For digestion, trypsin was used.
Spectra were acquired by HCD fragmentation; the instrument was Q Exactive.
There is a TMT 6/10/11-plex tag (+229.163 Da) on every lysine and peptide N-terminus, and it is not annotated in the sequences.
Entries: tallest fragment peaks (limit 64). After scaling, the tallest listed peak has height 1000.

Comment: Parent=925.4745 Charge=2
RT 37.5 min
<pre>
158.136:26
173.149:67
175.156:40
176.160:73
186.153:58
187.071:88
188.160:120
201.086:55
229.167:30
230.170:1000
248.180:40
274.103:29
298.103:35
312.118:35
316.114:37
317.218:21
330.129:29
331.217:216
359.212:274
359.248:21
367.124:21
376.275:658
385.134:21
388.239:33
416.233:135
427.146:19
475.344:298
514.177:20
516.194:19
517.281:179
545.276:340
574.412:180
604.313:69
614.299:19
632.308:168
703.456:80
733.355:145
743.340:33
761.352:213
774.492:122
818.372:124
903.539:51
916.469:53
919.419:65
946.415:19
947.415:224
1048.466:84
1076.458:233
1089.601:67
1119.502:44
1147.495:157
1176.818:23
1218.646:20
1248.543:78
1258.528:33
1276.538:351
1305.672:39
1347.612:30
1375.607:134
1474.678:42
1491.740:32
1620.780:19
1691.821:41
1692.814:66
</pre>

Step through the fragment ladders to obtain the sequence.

For the precursor at m/z 925.4745 in charge state 2+, the neutral mass is 1848.934 Da.

The y-ion series, read from the C-terminus, with a start of 19.018 (water plus a proton):
y1 376.275: +357.257 = K(+229.16)
y2 475.344: +99.069 = V
y3 574.412: +99.068 = V
y4 703.456: +129.044 = E
y5 774.492: +71.036 = A
y6 903.539: +129.047 = E
y 1089.601: +186.062 = possibly W, or A + D, or E + G (order not shown)
y 1218.646: +129.045 = E
y 1491.740: +273.094 = possibly S + W (order not shown)
Between the last y ion and the whole peptide (MH+): 358.20 = E with the terminal +229.16

b ions read from the N-terminal end; the starting point is a proton (1.007):
b1 359.212: +358.205 = E with the terminal +229.16
b 632.308: +273.096 = possibly S + W (order not shown)
b 761.352: +129.044 = E
b 818.372: +57.020 = G
b 947.415: +129.043 = E
b 1076.458: +129.043 = E
b 1147.495: +71.037 = A
b 1276.538: +129.043 = E
b 1375.607: +99.069 = V
b 1474.678: +99.071 = V
Beyond the last b ion, up to the whole peptide (MH+, less water): 357.25 = K(+229.16)

That gives E<273.096>EGEEAEVVK; these steps do not settle the rest.

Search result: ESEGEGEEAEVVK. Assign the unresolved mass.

273.096: SEG, 273.096 by calculation
Whole peptide: calculated 1848.936 Da, measured 1848.934.

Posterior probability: 99%
Fragment matches: 230.170 [tag ion], 376.275 [y(1)], 1276.538 [b(10)], 475.344 [y(2)], 359.212 [b(1)], 1076.458 [b(8)], 947.415 [b(7)], 331.217 [a(1)], 761.352 [b(5)], 574.412 [y(3)], 632.308 [b(4)], 1147.495 [b(9)], 733.355 [a(5)], 1375.607 [b(11)], 818.372 [b(6)], 774.492 [y(5)], 187.071 [int(EG)], 1048.466 [a(8)], 703.456 [y(4)], 1248.543 [a(10)], 604.313 [a(4)], 1089.601 [y(8)], 919.419 [a(7)], 201.086 [int(EA)], 916.469 [prec-H2O++], 903.539 [y(6)], 1119.502 [a(9)], 1474.678 [b(12)], 316.114 [int(EGE)], 312.118 [int(EEA-H2O)], 298.103 [int(EGE-H2O)], 1258.528 [b(10)-H2O], 743.340 [b(5)-H2O], 1491.740 [y(12)], 1347.612 [a(11)], 274.103 [int(SEG)], 330.129 [int(EEA)], 359.248 [y(1)-NH3], 1218.646 [y(9)], 614.299 [b(4)-H2O]